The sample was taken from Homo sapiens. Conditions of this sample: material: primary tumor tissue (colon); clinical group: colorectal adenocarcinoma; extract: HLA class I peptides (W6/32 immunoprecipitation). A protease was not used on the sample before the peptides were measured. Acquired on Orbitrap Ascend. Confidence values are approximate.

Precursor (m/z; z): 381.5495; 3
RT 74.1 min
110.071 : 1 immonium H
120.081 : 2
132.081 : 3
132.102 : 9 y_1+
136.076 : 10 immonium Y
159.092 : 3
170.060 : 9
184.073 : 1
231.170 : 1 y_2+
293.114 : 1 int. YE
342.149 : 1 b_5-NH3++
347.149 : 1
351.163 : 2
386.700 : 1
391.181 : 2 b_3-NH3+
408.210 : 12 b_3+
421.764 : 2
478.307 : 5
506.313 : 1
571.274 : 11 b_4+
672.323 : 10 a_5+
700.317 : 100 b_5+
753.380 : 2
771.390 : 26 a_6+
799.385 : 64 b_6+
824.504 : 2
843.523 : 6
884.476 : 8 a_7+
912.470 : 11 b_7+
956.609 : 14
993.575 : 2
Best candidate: RNHYEVLVL
Reliability: 99%
PTMs: none | Error: +2.0 ppm | Backbone bonds with an ion: 6 of 8 | Protein: Sulfide:quinone oxidoreductase, mitochondrial (SQOR, Q9Y6N5) | Organism: Homo sapiens | Neutral mass: 1141.627 Da